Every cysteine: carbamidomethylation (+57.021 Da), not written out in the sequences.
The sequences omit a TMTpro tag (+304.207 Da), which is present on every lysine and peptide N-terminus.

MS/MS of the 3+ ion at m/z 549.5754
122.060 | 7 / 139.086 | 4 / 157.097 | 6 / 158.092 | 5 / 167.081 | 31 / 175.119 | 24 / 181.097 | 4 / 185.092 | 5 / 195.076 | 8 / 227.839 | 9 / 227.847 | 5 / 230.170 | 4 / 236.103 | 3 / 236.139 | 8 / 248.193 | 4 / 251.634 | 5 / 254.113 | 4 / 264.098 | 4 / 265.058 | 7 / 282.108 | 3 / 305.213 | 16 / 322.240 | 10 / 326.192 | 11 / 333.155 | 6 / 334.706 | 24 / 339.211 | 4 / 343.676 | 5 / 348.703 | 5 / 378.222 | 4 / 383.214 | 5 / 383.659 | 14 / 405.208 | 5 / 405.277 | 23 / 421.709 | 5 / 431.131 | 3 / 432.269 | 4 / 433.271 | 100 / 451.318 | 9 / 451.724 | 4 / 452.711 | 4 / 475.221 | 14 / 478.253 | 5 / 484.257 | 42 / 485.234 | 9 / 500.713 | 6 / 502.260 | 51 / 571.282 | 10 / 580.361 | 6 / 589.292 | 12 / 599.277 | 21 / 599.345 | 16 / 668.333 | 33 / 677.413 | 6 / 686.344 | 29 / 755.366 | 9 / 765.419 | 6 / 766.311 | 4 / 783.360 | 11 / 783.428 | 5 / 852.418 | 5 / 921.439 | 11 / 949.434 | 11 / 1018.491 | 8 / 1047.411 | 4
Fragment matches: 175.119 = y1, 405.208 = y3, 502.260 = y4, 251.634 = y4^2, 589.292 = y5, 686.344 = y6, 343.676 = y6^2, 433.271 = b1, 158.092 = y1-NH3, 485.234 = y4-NH3, 571.282 = y5-H2O, 668.333 = y6-H2O, 755.366 = y7-H3PO4, 852.418 = y8-H3PO4, 599.345 = b3-H3PO4, 405.277 = a1, 157.097 = internal-PS-CO, 167.081 = internal-PS-H2O, 185.092 = internal-PS, 265.058 = internal-PS(ph), 305.213 = cleaved tag
Proposed peptide: QPS(ph)PS(ph)PSPTER (tentative); alternatively QPS(ph)PSPS(ph)PTER (tentative)
The doubt is over which residue is modified.
From protein: Protein PML (PML, P29590)
Species: Homo sapiens
Neutral mass: 1645.704 Da

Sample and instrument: Species: Homo sapiens. Sample conditions: method: TMTpro 18-plex, Orbitrap HCD MS2. Proteins were digested with trypsin. Ion dissociation was performed by HCD.